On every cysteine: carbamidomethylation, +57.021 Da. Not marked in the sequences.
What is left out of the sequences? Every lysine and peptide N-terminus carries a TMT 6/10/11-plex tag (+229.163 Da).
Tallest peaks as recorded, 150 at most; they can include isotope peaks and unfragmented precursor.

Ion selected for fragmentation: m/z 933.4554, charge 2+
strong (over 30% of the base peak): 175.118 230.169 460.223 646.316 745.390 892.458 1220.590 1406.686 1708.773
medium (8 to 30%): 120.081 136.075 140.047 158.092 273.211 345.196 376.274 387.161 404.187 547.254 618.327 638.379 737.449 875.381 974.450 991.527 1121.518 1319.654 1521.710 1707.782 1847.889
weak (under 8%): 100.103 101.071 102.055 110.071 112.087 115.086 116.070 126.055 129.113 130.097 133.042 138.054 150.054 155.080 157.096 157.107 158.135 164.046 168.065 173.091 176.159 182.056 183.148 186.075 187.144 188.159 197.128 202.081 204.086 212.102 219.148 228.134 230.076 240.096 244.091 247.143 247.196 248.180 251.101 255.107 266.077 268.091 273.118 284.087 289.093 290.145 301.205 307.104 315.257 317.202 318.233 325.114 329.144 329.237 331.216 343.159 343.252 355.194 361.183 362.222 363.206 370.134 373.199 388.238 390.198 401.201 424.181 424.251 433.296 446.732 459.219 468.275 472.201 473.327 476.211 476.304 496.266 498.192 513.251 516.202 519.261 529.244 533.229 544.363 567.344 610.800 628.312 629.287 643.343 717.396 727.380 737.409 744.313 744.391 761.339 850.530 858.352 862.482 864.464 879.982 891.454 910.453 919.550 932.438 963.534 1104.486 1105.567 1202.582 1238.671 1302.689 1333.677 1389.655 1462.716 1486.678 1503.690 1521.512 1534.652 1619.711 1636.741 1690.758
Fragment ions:
* 646.316 = b4
* 175.118 = y1
* 745.390 = b5
* 460.223 = b2
* 230.169 = intact tag
* 1220.590 = b9
* 892.458 = b6
* 1406.686 = y12
* 547.254 = b3
* 618.327 = a4
* 345.196 = b1
* 1121.518 = y9
* 404.187 = y3
* 991.527 = b7
* 1521.710 = y13
* 120.081 = imm. F
* 974.450 = y8
* 387.161 = y3-17
* 158.092 = y1-17
* 1319.654 = y11
* 875.381 = y7
* 112.087 = imm. R-17
* 717.396 = a5
* 290.145 = y2
* 476.211 = FVND internal
* 761.339 = y6
* 329.144 = VND internal
* 1105.567 = b8
* 519.261 = a3
* 273.118 = y2-17
* 864.464 = a6
* 628.312 = b4-18
* 230.076 = ND internal
* 858.352 = y7-17
* 533.229 = y4
* 343.159 = NDL internal
* 1462.716 = b11
* 629.287 = y5-17
* 157.107 = y1-18
* 247.143 = VF internal
* 610.800 = y10^2
* 1389.655 = y12-17
* 472.201 = NDLE internal
* 1202.582 = b9-18
* 1333.677 = b10
* 529.244 = b3-18
* 219.148 = VF-28 internal
* 744.313 = y6-17
* 361.183 = FVN internal
* 963.534 = a7
* 129.113 = imm. R
* 1503.690 = y13-18
* 516.202 = y4-17
* 727.380 = b5-18
* 244.091 = EN internal
* 202.081 = ND-28 internal
* 317.202 = a1
* 102.055 = imm. E
* 401.201 = DSVV internal
* 1104.486 = y9-17
ID: DDSVVFVNDLENDR [very strong]
Monoisotopic mass: 1864.9006 Da | Backbone bonds with an ion: 13 of 13 | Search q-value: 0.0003

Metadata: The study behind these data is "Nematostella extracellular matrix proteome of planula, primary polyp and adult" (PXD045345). The sample originates from Nematostella vectensis. Cleavage enzyme: trypsin. Source instrument: Q Exactive.